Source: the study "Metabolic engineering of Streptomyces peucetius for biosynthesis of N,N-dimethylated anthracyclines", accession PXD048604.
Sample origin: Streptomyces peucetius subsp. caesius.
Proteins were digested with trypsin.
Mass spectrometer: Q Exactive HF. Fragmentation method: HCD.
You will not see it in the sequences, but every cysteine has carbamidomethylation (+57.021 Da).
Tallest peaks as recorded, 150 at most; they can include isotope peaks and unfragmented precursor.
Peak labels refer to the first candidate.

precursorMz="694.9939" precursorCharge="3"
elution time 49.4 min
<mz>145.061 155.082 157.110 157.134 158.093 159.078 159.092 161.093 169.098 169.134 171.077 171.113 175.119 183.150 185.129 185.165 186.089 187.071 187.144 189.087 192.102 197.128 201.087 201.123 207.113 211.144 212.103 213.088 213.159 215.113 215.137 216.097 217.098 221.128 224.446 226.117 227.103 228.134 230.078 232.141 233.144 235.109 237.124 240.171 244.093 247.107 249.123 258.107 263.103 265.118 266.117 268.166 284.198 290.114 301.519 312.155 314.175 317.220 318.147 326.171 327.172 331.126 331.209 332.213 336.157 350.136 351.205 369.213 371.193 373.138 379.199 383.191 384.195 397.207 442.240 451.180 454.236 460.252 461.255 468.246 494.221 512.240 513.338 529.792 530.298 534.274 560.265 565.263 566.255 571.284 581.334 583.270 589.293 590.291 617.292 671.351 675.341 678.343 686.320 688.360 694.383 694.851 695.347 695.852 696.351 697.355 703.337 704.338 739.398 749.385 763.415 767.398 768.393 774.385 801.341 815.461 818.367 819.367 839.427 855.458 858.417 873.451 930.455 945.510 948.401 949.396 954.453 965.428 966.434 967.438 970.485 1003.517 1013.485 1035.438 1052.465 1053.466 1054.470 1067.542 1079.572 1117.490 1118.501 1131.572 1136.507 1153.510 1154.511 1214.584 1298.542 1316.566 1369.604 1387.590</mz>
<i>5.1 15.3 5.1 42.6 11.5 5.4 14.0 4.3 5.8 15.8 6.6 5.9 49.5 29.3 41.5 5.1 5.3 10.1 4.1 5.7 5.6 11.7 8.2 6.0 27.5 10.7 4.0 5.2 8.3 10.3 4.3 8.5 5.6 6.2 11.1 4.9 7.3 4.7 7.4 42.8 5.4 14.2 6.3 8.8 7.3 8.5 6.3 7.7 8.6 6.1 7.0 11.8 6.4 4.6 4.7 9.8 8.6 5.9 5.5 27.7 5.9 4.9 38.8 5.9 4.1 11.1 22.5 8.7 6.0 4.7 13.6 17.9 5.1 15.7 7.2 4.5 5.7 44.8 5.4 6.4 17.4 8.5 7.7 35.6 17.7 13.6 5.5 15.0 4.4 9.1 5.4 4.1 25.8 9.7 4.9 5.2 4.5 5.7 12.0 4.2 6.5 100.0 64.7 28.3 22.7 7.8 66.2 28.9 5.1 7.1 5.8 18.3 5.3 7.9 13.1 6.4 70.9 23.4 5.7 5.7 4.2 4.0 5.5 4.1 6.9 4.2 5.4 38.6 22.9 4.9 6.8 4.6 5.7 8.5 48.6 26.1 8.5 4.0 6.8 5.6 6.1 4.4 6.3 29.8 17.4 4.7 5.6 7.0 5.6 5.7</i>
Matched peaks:
175.119	y1 +R
232.141	y2 +G
331.209	y3 +V
460.252	y4 +E
589.293	y5 +E
703.337	y6 +N
818.367	y7 +D
965.428	y8 +F
1052.465	y9 +S
1153.510	y10 +T
1316.566	y11 +Y
1387.590	y12 +A
185.129	b2 +LA
314.175	b3 +E
371.193	b4 +G
468.246	b5 +P
581.334	b6 +I
767.398	b8 +DA
930.455	b9 +Y
157.110	y1-H2O
158.093	y1-NH3
215.113	y2-NH3
442.240	y4-H2O
571.284	y5-H2O
686.320	y6-NH3
801.341	y7-NH3
948.401	y8-NH3
1035.438	y9-NH3
1369.604	y12-H2O
678.343	b7-H2O
749.385	b8-H2O
1013.485	b10-H2O
157.134	a2
739.398	a8
155.082	GP internal
159.078	EG-CO internal
161.093	TS-CO internal
171.077	TS-H2O internal
183.150	PI-CO internal
187.071	EG internal
189.087	TS internal
201.087	AE internal
207.113	AY-CO internal
211.144	PI internal
216.097	NE-CO internal
230.078	DN internal
235.109	AY internal
237.124	YT-CO internal
244.093	NE internal
247.107	YT-H2O internal
258.107	AEG internal
263.103	FD internal
265.118	YT internal
268.166	GPI internal
318.147	AYT-H2O internal
326.171	PID internal
336.157	AYT internal
350.136	DAY internal
373.138	NEE internal
383.191	GPID internal
397.207	EGPI internal
451.180	DAYT internal
233.144	y2 isotope
327.172	PID internal isotope
332.213	y3 isotope
384.195	GPID internal isotope
461.255	y4 isotope
590.291	y5 isotope
704.338	y6 isotope
819.367	y7 isotope
949.396	y8-NH3 isotope
966.434	y8 isotope
967.438	y8 2nd isotope
1053.466	y9 isotope
1054.470	y9 2nd isotope
1154.511	y10 isotope
Peptide call: LAEGPIDAYTSFDNEEVGR
Certainty: almost certain, 99%
Calculated mass: 2081.9542 Da; Error: +2.7 ppm; Matched intensity: 62%; Backbone bonds with an ion: 17 of 18; Protein match: Substrate-binding domain-containing protein (OGH68_29060, A0ABY6IDM4); Location: 138-156